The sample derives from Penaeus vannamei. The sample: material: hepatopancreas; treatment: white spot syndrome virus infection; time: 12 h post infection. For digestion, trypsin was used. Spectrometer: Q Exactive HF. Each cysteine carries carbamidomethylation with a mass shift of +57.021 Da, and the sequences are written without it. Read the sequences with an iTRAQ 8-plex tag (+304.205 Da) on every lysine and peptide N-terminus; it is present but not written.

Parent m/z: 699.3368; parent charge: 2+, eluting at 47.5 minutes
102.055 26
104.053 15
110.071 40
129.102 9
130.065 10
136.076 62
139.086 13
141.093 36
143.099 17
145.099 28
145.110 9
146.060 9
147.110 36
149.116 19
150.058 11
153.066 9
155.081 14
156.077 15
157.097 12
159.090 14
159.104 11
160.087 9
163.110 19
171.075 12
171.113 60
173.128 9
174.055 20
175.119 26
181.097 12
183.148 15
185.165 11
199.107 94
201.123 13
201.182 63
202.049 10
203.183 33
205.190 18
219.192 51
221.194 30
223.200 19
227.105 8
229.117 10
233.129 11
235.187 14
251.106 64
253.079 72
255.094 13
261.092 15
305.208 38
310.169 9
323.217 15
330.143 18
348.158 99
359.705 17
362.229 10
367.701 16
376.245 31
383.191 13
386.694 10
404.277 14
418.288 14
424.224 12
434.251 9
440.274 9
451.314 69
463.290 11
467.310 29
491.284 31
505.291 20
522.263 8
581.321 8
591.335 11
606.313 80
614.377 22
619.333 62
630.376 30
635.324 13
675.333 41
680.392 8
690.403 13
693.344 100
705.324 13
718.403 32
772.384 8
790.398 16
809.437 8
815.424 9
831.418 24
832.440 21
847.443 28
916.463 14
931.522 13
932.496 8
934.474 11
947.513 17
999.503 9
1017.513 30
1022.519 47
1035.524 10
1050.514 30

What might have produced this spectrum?
WDSPPYPTM 99%

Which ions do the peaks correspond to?
150.06  y1
251.11  y2
348.16  y3
705.32  y6
491.28  b1
606.31  b2
693.34  b3
790.40  b4
1050.51  b6
330.14  y3-H2O
675.33  b3-H2O
772.38  b4-H2O
463.29  a1
1022.52  a6
104.05  imm(M)
136.08  imm(Y)
159.09  imm(W)

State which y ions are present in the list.
y1, y2, y3 and y6.